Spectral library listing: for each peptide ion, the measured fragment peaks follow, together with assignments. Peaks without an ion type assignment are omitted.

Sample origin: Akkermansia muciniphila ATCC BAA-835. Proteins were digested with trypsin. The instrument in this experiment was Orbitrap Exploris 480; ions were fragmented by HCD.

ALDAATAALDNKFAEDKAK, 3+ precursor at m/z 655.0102
129.102 [16] y(1)-H2O
157.133 [100] a(2)
185.128 [36] b(2)
187.071 [9] internal-DA
218.150 [9] y(2)
229.118 [8] internal-LD
244.129 [8] internal-DK
258.108 [13] internal-DAA
300.155 [38] b(3)
346.245 [11] y(3)
359.156 [5] internal-DAAT
371.193 [10] b(4)
461.272 [7] y(4)
639.838 [8] y(11)^2
661.352 [9] y(6)
675.356 [19] y(12)^2
710.874 [22] y(13)^2
752.394 [5] y(14)-H2O^2
761.400 [40] y(14)^2
787.914 [5] y(15)-H2O^2
796.917 [34] y(15)^2
808.418 [24] y(7)
832.436 [27] y(16)^2
880.948 [12] y(17)-H2O^2
881.446 [16] y(17)-H2O^2 isotope
889.952 [88] y(17)^2
1050.560 [11] y(9)
1165.586 [14] y(10)
1278.666 [10] y(11)
1349.709 [10] y(12)
Posterior probability: 0.99

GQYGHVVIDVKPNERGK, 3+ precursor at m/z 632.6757
110.071 [25] immonium H
129.102 [76] y(1)-H2O
169.061 [7] b(2)-NH3
186.088 [20] b(2)
350.691 [21] y(6)^2
414.737 [10] y(7)^2
464.272 [25] y(8)^2
543.236 [5] b(5)
570.982 [7] y(15)^3
603.320 [6] y(5)
614.304 [7] a(6)
627.004 [9] p-NH3^3
627.336 [14] p-NH3^3 isotope
642.301 [8] b(6)
677.397 [9] y(12)^2
700.373 [100] y(6)
741.370 [11] b(7)
774.438 [12] y(14)^2
828.462 [9] y(7)
854.457 [7] b(8)
855.971 [16] y(15)^2
856.472 [22] y(15)^2 isotope
969.480 [28] b(9)
1042.567 [8] y(9)
1068.549 [17] b(10)
Posterior probability: 0.99

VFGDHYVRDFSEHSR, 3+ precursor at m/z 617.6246
110.071 [12] immonium H
120.081 [39] immonium F
175.119 [14] y(1)
219.149 [39] a(2)
247.145 [8] b(2)
399.210 [8] y(3)
535.577 [17] y(13)^3
566.779 [8] y(9)^2
584.601 [51] y(14)^3
648.308 [17] y(10)^2
716.839 [49] y(11)^2
774.353 [9] y(12)^2
793.857 [6] y(13)-H2O^2
794.353 [12] y(13)-NH3^2
802.864 [100] y(13)^2
867.891 [9] y(14)-NH3^2
876.400 [59] y(14)^2
Posterior probability: 0.99

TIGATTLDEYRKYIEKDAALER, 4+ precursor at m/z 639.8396
136.076 [5] immonium Y
187.144 [100] a(2)
215.139 [15] b(2)
559.323 [9] y(5)
674.346 [10] y(6)
705.039 [8] y(17)^3
738.719 [20] y(18)^3
762.397 [7] y(19)^3
781.406 [92] y(20)^3
802.441 [6] y(7)
892.469 [9] y(14)^2
931.488 [7] y(8)
949.985 [21] y(15)^2
1006.528 [13] y(16)^2
1057.055 [12] y(17)^2
1107.583 [6] y(18)^2
Posterior probability: 0.99